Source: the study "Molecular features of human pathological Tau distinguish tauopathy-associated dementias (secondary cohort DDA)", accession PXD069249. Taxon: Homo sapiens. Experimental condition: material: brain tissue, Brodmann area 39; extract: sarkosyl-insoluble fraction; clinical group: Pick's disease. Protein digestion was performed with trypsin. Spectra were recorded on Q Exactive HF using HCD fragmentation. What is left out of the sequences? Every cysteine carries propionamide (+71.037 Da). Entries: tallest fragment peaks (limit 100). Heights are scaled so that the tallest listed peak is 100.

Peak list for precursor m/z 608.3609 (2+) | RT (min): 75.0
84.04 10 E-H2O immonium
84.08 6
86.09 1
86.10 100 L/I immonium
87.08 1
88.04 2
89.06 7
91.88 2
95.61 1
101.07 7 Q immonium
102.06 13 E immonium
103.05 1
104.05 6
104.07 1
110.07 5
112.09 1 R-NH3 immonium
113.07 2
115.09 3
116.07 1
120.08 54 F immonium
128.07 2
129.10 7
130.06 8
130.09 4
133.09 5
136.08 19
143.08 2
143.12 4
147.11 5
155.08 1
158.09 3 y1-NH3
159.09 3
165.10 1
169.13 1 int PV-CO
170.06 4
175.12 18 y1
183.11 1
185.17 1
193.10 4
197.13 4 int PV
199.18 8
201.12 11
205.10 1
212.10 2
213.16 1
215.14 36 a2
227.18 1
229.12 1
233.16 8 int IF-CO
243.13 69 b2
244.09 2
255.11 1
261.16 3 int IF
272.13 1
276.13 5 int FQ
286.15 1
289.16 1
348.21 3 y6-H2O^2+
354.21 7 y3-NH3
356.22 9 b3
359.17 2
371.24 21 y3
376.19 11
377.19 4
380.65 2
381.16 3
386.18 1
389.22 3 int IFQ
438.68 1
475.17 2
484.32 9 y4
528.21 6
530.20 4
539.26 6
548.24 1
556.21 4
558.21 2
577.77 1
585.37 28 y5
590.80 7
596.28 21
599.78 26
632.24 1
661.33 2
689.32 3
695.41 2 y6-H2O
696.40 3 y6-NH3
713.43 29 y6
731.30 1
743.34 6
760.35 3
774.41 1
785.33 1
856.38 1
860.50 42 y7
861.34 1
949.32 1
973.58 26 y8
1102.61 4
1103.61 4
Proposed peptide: IEIFQTLPVR
Match probability: 99%
Modifications: none | Elemental formula: C57H94N14O15 | Error: +4.1 ppm | Matched intensity: 65% | Bond coverage: 7 of 9 | Protein match: Neural cell adhesion molecule 2 (NCAM2, O15394) | Protein positions: 583-592 | Protein's organism: Homo sapiens | Measured neutral mass: 1214.707 Da | Order taken from the database: I1-E2, P8-V9